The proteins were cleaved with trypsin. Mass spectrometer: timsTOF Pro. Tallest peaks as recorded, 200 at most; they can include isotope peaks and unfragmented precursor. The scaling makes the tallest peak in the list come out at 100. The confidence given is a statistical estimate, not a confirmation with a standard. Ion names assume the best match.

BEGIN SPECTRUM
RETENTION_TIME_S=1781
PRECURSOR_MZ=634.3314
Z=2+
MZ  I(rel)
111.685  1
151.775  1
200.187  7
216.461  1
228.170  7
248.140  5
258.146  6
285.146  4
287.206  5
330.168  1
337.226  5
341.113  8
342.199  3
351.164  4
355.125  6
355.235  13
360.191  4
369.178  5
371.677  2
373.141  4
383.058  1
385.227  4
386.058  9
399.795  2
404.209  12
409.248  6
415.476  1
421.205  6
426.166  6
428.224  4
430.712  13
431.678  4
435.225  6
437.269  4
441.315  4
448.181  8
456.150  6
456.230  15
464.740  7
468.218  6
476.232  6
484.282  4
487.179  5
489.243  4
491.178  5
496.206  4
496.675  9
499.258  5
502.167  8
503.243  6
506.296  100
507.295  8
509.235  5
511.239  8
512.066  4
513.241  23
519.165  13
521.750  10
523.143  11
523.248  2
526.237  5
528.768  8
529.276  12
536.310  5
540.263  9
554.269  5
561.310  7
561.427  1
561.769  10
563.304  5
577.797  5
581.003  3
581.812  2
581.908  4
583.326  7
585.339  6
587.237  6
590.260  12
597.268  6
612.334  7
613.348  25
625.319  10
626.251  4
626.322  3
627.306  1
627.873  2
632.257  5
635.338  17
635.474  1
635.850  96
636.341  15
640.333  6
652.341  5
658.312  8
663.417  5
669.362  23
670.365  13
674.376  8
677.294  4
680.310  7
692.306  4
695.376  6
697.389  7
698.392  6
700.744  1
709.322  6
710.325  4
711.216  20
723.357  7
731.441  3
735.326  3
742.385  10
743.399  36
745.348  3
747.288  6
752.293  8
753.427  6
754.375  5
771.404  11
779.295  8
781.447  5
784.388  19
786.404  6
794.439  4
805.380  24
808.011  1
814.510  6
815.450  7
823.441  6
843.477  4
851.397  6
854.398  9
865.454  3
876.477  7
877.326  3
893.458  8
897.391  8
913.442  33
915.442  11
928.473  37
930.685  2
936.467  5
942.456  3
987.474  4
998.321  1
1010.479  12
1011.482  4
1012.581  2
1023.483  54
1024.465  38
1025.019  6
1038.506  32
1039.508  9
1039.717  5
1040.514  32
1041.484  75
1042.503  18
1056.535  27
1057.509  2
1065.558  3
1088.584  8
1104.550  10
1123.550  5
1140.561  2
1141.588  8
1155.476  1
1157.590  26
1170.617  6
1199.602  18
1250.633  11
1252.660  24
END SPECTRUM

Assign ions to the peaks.
409.248	y3
506.296	y4
669.362	y5
784.388	y6
913.442	y7
1041.484	y8
577.797	y9^2
355.235	b3
484.282	b4
228.170	y2-H2O
652.341	y5-NH3
1023.483	y8-H2O
1024.465	y8-NH3
337.226	b3-H2O
745.348	b6-NH3
625.319	precursor-H2O^2
360.191	internal PYV
507.295	y4 iso1
670.365	y5 iso1

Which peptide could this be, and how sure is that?
LIQEDYPYVK - confident

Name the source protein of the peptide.
Predicted dehydrogenase (SAMN05444388_101777, A0A1M5HB20), residues 41 to 50 (shared; other genes: 1).